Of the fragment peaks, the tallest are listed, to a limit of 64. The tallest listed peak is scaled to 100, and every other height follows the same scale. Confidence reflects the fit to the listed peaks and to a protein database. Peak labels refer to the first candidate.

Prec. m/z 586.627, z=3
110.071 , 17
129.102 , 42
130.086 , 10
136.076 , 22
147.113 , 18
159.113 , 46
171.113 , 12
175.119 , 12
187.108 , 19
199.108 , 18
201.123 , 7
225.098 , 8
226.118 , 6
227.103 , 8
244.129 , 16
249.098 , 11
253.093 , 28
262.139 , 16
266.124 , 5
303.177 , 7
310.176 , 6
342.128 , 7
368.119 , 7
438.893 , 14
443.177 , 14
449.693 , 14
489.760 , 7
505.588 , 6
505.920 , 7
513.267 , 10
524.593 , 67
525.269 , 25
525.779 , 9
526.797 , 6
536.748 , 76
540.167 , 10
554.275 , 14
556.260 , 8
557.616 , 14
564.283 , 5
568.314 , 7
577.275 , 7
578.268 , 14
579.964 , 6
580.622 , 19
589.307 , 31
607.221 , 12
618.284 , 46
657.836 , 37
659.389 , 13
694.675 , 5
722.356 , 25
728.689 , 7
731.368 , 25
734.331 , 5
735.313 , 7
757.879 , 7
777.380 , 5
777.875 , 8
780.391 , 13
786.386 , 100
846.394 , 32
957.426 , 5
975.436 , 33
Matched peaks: 175.119 [y1 +R], 489.760 [y9 2+], 589.307 [y11 2+ +QA], 657.836 [y12 2+ +H], 722.356 [y13 2+ +E], 757.879 [y14 2+ +A], 505.588 [y14 3+], 786.386 [y15 2+ +G], 524.593 [y15 3+], 557.616 [y16 3+ +V], 187.108 [b2 +SV], 244.129 [b3 +G], 777.380 [y15-H2O 2+], 777.875 [y15-NH3 2+], 226.118 [b3-H2O], 159.113 [a2], 580.622 [precursor-H2O 3+], 110.071 [immonium H], 505.920 [y14 3+ iso1]
Candidates:
1) SVGAEHQAATFSGRPSR | 99%
Mods: none | Backbone bonds with an ion: 8 of 16 | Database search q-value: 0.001 | Protein match: BLOC-1-related complex subunit 6 (Borcs6, Q9D6W8) | Protein's organism: Mus musculus

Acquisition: The sample analysed here came from Mus musculus. Anti-Flag immunoprecipitation eluates from Min6 cells were reduced with DTT, alkylated with iodoacetamide, digested with trypsin on 10 kDa filters (FASP), desalted on StageTips, and analysed by shotgun LC-MS/MS on an Orbitrap Fusion Lumos. Recorded for this sample: strain: Min6; material: pancreatic beta cell line cells; treatment: anti-Flag pull-down; extract: Flag immunoprecipitation eluate. Digestion protease: trypsin. The spectra come from Orbitrap Fusion Lumos, and fragmentation was by HCD.